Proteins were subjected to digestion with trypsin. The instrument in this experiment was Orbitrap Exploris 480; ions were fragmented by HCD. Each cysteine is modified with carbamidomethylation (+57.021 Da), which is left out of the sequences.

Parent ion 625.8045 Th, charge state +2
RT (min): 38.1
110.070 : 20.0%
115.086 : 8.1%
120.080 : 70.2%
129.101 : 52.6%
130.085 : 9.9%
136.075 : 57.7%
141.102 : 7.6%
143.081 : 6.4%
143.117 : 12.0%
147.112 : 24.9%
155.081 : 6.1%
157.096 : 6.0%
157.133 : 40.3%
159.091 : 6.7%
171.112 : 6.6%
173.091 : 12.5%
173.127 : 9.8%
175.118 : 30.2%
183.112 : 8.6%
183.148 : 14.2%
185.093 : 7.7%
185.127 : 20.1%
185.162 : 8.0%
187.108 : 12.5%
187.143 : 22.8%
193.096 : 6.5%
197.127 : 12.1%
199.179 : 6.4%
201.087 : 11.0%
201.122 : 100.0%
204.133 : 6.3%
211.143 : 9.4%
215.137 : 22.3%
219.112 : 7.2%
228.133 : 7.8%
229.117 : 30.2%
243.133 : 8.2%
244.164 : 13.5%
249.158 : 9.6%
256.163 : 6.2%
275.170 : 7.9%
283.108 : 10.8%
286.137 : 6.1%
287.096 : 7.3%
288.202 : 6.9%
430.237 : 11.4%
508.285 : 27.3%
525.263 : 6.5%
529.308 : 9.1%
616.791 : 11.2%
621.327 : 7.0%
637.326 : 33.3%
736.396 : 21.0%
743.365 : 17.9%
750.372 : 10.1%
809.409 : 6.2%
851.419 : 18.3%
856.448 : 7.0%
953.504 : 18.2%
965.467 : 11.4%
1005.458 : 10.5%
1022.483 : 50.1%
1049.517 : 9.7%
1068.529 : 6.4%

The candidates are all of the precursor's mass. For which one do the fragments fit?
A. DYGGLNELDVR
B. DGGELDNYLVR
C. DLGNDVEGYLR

Option C: DLGNDVEGYLR. The number of matched b and y ions is 1 for A, 1 for B and 10 for C.

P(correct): 0.99
Labelled peaks: 136.075 Y immonium | 175.118 y1 | 201.122 a2 | 229.117 b2 | 286.137 b3 | 287.096 int. GND | 288.202 y2 | 508.285 y4 | 616.791 prec-H2O(2+) | 637.326 y5 | 736.396 y6 | 851.419 y7 | 965.467 y8 | 1005.458 y9-NH3 | 1022.483 y9